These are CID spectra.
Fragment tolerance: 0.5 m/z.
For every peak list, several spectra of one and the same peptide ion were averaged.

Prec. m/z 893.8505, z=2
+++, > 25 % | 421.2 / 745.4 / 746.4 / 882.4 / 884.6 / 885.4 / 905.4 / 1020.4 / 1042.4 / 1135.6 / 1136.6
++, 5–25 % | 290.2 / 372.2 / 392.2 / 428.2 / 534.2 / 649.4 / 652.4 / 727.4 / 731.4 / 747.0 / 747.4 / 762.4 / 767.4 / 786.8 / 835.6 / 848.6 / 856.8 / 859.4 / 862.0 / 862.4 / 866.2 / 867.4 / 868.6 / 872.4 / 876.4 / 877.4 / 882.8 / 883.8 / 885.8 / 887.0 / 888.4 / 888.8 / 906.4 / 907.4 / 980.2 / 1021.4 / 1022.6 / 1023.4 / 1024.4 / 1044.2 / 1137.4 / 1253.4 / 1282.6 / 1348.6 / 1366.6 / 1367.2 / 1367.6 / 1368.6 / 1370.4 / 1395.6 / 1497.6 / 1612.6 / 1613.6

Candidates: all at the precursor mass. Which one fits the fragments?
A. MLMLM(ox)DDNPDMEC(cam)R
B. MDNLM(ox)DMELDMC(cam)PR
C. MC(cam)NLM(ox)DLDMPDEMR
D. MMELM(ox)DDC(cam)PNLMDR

D. The b and y ion matches total 4 for A, 2 for B, 1 for C and 19 for D.

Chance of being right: 0.98
Assignments:
mz,ion
290.2,y2
392.2,b3
421.2,y3
534.2,y4
652.4,b5
727.4,y6-H2O
745.4,y6
746.4,y6 13C
767.4,b6
882.4,b7
884.6,precursor-H2O²⁺
888.4,y7-NH3
905.4,y7
906.4,y7 13C
1020.4,y8
1021.4,y8 13C
1024.4,b8-H2O
1042.4,b8
1135.6,y9
1136.6,y9 13C
1253.4,b10
1282.6,y10
1348.6,b11-H2O
1366.6,b11
1395.6,y11
1497.6,b12
1612.6,b13
1613.6,b13 13C